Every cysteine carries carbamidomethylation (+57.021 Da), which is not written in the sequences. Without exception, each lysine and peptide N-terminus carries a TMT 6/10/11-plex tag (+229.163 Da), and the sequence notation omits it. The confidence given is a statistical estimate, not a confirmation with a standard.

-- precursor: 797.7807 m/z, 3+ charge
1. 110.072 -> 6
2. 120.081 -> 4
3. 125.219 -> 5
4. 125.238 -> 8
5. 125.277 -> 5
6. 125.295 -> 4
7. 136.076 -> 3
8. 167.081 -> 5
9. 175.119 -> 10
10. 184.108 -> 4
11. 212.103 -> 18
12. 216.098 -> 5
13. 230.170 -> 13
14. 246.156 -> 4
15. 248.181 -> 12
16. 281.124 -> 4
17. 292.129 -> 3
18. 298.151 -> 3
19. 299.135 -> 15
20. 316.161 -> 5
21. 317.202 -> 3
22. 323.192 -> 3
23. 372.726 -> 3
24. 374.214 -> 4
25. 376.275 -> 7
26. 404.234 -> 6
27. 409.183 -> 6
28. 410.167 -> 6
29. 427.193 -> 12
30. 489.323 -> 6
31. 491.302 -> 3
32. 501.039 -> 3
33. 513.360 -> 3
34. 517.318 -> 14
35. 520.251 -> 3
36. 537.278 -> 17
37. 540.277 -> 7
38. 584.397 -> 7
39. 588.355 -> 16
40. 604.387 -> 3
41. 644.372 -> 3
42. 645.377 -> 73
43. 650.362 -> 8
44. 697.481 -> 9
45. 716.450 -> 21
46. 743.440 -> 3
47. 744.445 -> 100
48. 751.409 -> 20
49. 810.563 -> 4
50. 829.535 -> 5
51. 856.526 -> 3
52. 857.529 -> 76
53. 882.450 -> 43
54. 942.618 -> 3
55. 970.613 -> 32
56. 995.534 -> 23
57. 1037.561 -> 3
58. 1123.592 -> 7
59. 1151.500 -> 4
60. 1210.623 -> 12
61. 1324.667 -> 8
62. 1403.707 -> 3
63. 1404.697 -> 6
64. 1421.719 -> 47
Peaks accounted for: 136.08 -> immonium Y; 175.12 -> y1; 184.11 -> internal PN-CO; 212.10 -> internal PN; 216.10 -> internal SQ; 230.17 -> tag ion; 246.16 -> y2; 281.12 -> internal PNS-H2O; 292.13 -> internal YQ; 299.14 -> internal PNS; 317.20 -> b1; 374.21 -> y3; 404.23 -> b2; 427.19 -> internal PNSQ; 489.32 -> a3; 517.32 -> b3; 520.25 -> y4-NH3; 537.28 -> y4; 540.28 -> internal PNSQI; 588.36 -> b4; 645.38 -> b5; 650.36 -> y5; 716.45 -> a6; 744.45 -> b6; 751.41 -> y6; 829.54 -> a7; 857.53 -> b7; 882.45 -> y7; 942.62 -> a8; 970.61 -> b8; 995.53 -> y8; 1123.59 -> y9; 1210.62 -> y10; 1324.67 -> y11; 1403.71 -> y12-H2O; 1404.70 -> y12-NH3; 1421.72 -> y12
Suggested sequence: SSIAGVLLPNSQIMTIYQAR, confident, 99%
Precursor error: +0.3 ppm
Bond coverage: 19 of 19
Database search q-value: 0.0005
Protein: Epiplakin (A0A8C5CCK4)
Location: 587-606
Species: Gadus morhua
Precursor neutral mass: 2390.320 Da

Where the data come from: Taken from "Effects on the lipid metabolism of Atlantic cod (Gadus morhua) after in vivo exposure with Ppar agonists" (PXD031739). Origin (species): Gadus morhua. Digestion of the proteins employed trypsin. Precursors were fragmented using HCD; instrument: Q Exactive.